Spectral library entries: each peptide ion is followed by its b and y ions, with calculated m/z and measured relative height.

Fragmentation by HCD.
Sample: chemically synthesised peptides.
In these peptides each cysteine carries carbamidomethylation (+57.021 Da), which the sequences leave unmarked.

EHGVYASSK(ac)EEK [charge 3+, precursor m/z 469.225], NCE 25
147.113	150	y1
267.109	100	b2
276.155	110	y2
288.155	30	y4^2
293.635	30	b5^2
324.130	20	b3
329.153	100	b6^2
331.671	160	y5^2
372.669	40	b7^2
375.187	320	y6^2
405.198	220	y3
423.199	320	b4
492.238	40	y8^2
575.304	400	y4
586.262	759	b5
657.299	559	b6
662.336	809	y5
744.331	40	b7
749.368	999	y6
820.405	170	y7

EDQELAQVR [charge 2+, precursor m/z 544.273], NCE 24
175.119	140	y1
245.077	50	b2
274.187	200	y2
293.687	10	y5^2
373.135	90	b3
402.246	390	y3
422.238	140	y7^2
473.283	999	y4
479.751	30	y8^2
502.178	100	b4
586.367	579	y5
615.262	60	b5
686.299	20	b6
715.410	400	y6
814.358	10	b7
843.468	120	y7
913.426	20	b8
958.495	20	y8

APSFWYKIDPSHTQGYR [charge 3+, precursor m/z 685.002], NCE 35
169.097	280	b2
175.119	220	y1
256.129	130	b3
381.188	190	y6^2
395.204	90	y3
403.198	30	b4
424.704	100	y7^2
473.230	350	y8^2
523.262	140	y4
530.744	70	y9^2
587.286	50	y10^2
589.277	50	b5
624.310	400	y5
651.333	160	y11^2
732.865	120	y12^2
752.340	40	b6
761.369	180	y6
825.905	60	y13^2
848.401	140	y7
880.435	40	b7
899.439	20	y14^2
942.955	50	y15^2
945.454	999	y8
1060.481	230	y9
1108.546	50	b9
1173.565	150	y10
1301.660	50	y11
1464.723	20	y12

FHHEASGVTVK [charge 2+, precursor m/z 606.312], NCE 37
147.113	330	y1
246.181	150	y2
285.135	999	b2
347.229	160	y3
383.667	50	b7^2
422.194	190	b3
433.201	20	b8^2
446.297	20	y4
464.248	240	y9^2
483.725	40	b9^2
503.319	70	y5
532.778	120	y10^2
551.236	70	b4
590.351	90	y6
622.273	70	b5
661.388	240	y7
766.327	110	b7
790.430	240	y8
865.395	110	b8
927.489	460	y9
966.443	40	b9

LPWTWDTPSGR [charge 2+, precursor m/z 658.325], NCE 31
175.119	210	y1
211.144	220	b2
397.223	140	b3
416.225	180	y4
498.271	90	b4
517.273	400	y5
553.257	90	y9^2
601.783	999	y10^2
632.300	270	y6
799.377	80	b6
818.379	549	y7
919.427	929	y8
1084.510	180	b9
1105.506	559	y9
1202.559	80	y10

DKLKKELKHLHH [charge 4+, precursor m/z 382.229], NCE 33
136.078	10	y3^3
156.077	999	y1
203.614	60	y3^2
244.129	90	b2
272.143	180	y4^2
293.136	120	y2
307.205	30	b5^2
328.546	10	b8^3
336.190	50	y5^2
347.870	30	y8^3
357.213	80	b3
371.727	20	b6^2
374.233	20	b9^3
390.568	40	y9^3
392.732	60	y6^2
406.220	160	y3
428.269	170	b7^2
457.254	60	y7^2
457.614	60	b11^3
470.961	20	y11^3
485.308	30	b4
492.316	30	b8^2
521.301	120	y8^2
543.279	90	y4
560.846	10	b9^2
585.349	60	y9^2
617.388	20	b10^2
641.891	10	y10^2
671.374	20	y5
742.446	10	b6
784.458	10	y6

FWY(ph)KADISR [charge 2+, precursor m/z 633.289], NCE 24
175.119	90	y1
262.151	180	y2
334.155	410	b2
375.235	460	y3
466.716	509	y7^2
490.262	200	y4
559.755	729	y8^2
561.299	350	y5
577.185	320	b3
689.394	380	y6
705.280	110	b4
776.317	110	b5
891.344	330	b6
932.424	999	y7
1004.428	90	b7
1118.503	40	y8

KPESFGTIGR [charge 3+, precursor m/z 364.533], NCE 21
173.116	110	y3^2
175.119	100	y1
223.640	110	y4^2
226.155	110	b2
232.140	999	y2
345.224	729	y3
374.187	50	b7^2
442.230	400	b4
446.272	180	y4
503.294	300	y5
589.298	270	b5
646.320	320	b6
747.367	200	b7

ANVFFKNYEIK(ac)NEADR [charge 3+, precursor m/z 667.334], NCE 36
175.119	430	y1
186.087	999	b2
285.156	310	b3
290.146	60	y2
361.183	280	y3
387.691	40	y6^2
432.224	60	b4
444.233	20	y7^2
490.226	200	y4
579.293	40	b5
604.269	689	y5
711.355	70	y11^2
774.374	589	y6
784.889	20	y12^2
821.430	60	b7
858.423	20	y13^2
887.458	370	y7
984.494	40	b8
1016.501	190	y8
1113.536	30	b9
1179.564	190	y9
1226.620	20	b10
1293.607	240	y10
1421.702	30	y11

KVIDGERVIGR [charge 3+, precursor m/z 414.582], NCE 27
175.119	30	y1
228.171	20	b2
300.701	30	y5^2
345.224	10	y3
393.733	330	y7^2
444.293	10	y4
451.246	130	y8^2
456.282	20	b4
507.788	979	y9^2
557.322	999	y10^2

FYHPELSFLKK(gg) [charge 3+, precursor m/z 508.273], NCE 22
251.671	90	y3^2
261.156	140	y1
311.139	180	b2
325.205	280	y4^2
337.650	140	b5^2
368.721	300	y5^2
389.251	300	y2
394.192	270	b6^2
437.708	559	b7^2
448.198	759	b3
502.335	440	y3
511.243	140	b8^2
538.311	999	y8^2
606.840	759	y9^2
649.403	519	y4
674.293	340	b5
688.372	290	y10^2
736.435	390	y5
787.377	619	b6
874.409	509	b7
1021.478	180	b8
1134.562	80	b9